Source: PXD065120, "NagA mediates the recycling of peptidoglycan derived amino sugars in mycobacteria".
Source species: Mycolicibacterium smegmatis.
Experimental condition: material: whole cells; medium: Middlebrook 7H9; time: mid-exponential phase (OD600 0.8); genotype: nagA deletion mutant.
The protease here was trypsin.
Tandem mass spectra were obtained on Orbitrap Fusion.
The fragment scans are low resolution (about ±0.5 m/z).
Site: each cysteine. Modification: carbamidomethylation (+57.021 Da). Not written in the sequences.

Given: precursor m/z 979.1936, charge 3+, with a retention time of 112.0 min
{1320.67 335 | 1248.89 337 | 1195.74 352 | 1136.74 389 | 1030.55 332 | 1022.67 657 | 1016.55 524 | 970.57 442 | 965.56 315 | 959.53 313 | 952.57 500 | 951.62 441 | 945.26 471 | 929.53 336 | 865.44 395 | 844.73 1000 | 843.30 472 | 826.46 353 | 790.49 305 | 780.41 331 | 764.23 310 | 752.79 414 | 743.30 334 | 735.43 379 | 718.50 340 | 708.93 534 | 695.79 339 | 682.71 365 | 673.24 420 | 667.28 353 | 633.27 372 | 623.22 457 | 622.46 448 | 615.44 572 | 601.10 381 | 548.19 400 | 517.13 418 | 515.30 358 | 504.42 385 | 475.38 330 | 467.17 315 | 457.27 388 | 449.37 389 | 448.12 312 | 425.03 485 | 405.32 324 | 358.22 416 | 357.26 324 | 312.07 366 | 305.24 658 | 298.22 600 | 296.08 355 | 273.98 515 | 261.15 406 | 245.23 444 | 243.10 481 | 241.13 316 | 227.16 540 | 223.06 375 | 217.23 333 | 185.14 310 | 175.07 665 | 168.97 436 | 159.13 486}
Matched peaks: {"305.24": "y3", "475.38": "y5", "622.46": "y6", "735.43": "y7", "951.62": "y9", "1022.67": "y10", "1248.89": "y12", "217.23": "b2", "752.79": "b14(2+)", "844.73": "b16(2+)", "357.26": "b4-H2O", "959.53": "b9-H2O", "159.13": "W immonium"}
First choice: TDGTVWTTDKDGIILALLASEIFAVTGK 90%
Modified residues: none | Mass error: -0.0 ppm | Explained intensity: 23% | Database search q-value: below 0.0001 | Protein's organism: Mycolicibacterium smegmatis | Neutral mass: 2934.559 Da | Order not shown by the fragments: T1-D2, G3-I14, L15-A16, S20-E21, A24-V25, T26-K28